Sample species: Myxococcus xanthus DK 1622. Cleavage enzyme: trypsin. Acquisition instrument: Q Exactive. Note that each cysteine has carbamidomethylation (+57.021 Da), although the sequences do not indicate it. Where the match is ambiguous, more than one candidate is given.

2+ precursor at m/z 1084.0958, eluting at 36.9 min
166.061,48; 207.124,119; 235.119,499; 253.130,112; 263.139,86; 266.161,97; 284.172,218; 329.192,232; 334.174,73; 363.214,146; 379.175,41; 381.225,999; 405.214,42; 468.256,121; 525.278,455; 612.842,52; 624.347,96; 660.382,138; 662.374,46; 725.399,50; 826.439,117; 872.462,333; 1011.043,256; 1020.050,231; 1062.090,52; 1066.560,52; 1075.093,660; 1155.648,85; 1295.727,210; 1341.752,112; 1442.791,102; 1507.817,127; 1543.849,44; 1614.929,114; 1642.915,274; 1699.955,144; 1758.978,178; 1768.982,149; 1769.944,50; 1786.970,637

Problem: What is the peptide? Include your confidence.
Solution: YVAAVRPDLVASVTTVGSPHK
How sure: 0.99

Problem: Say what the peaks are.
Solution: 284.172 [y2] | 381.225 [y3] | 468.256 [y4] | 525.278 [y5] | 624.347 [y6] | 725.399 [y7] | 826.439 [y8] | 1295.727 [y13] | 1507.817 [y15] | 263.139 [b2] | 334.174 [b3] | 405.214 [b4] | 660.382 [b6] | 872.462 [b8] | 1155.648 [b11] | 1341.752 [b13] | 1442.791 [b14] | 1543.849 [b15] | 1642.915 [b16] | 1786.970 [b18] | 1011.043 [b20++] | 266.161 [y2-H2O] | 363.214 [y3-H2O] | 1066.560 [y11-NH3] | 612.842 [b12-H2O++] | 662.374 [b13-H2O++] | 1769.944 [b18-NH3] | 1614.929 [a16] | 1758.978 [a18] | 1075.093 [p-H2O++] | 207.124 [int. PH-CO] | 235.119 [int. PH] | 379.175 [int. GSPH]